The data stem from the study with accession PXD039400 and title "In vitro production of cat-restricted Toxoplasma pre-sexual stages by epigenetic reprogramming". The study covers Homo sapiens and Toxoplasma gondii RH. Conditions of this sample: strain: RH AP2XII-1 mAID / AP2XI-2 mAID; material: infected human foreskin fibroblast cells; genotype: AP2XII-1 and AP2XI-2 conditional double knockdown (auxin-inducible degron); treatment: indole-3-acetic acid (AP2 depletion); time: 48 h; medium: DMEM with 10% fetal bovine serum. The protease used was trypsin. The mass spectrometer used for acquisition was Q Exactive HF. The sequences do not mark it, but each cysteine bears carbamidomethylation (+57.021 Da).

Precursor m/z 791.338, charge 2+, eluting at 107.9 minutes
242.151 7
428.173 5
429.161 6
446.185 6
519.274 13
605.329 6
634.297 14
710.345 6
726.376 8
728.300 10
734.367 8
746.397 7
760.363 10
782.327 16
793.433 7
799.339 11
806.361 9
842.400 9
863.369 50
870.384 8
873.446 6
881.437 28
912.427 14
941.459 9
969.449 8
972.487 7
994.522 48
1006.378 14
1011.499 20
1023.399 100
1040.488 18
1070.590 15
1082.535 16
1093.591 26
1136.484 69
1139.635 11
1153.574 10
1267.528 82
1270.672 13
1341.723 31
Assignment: QWMICGGDDCALR
Est. probability: 0.99
Other contenders: none
Modifications: only the fixed ones | Explained intensity: 49% | Bonds covered: 6 of 12 | Organism: Toxoplasma gondii | Neutral mass: 1580.661 Da | Order not shown by the fragments: Q1-W2, G6-D8, C10-R13
Identified fragments:
242.151 7 ?
428.173 5 b3-H2O
429.161 6 b3-NH3
446.185 6 b3
519.274 13 y4
605.329 6 ?
634.297 14 y5
710.345 6 ?
726.376 8 ?
728.300 10 ?
734.367 8 ?
746.397 7 ?
760.363 10 ?
782.327 16 p-H2O^2
793.433 7 ?
799.339 11 ?
806.361 9 ?
842.400 9 ?
863.369 50 y8
870.384 8 ?
873.446 6 ?
881.437 28 ?
912.427 14 ?
941.459 9 ?
969.449 8 ?
972.487 7 ?
994.522 48 ?
1006.378 14 y9-NH3
1011.499 20 ?
1023.399 100 y9
1040.488 18 ?
1070.590 15 ?
1082.535 16 ?
1093.591 26 ?
1136.484 69 y10
1139.635 11 ?
1153.574 10 ?
1267.528 82 y11
1270.672 13 ?
1341.723 31 ?
Probably co-isolated: LQAMDSSHVALVALK (2+, m/z 791.94): b2 242.151, b8 870.384, b9 969.449, b10 1040.488, b11 1153.574, y13 1341.723